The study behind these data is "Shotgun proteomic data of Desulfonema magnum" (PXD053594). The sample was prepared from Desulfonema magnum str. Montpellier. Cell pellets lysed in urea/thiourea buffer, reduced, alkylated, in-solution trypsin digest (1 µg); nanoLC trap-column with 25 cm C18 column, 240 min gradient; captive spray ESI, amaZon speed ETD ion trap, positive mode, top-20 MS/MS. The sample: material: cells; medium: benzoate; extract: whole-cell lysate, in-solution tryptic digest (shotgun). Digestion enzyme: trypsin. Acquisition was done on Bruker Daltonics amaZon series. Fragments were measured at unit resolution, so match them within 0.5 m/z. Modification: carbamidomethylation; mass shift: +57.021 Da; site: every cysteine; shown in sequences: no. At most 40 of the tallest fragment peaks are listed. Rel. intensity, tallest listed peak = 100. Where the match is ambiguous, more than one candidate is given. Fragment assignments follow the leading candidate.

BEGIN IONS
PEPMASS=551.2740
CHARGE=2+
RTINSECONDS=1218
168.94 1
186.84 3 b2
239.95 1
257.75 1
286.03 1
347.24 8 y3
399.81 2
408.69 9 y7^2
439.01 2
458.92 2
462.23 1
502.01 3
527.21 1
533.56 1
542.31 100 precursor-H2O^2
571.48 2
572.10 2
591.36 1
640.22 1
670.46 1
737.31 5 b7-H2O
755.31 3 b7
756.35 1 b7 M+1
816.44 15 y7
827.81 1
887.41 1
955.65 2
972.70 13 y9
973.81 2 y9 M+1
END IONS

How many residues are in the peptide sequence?
The peptide is 10 residues long.

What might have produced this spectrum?
EGVPKEDAEK, 0.99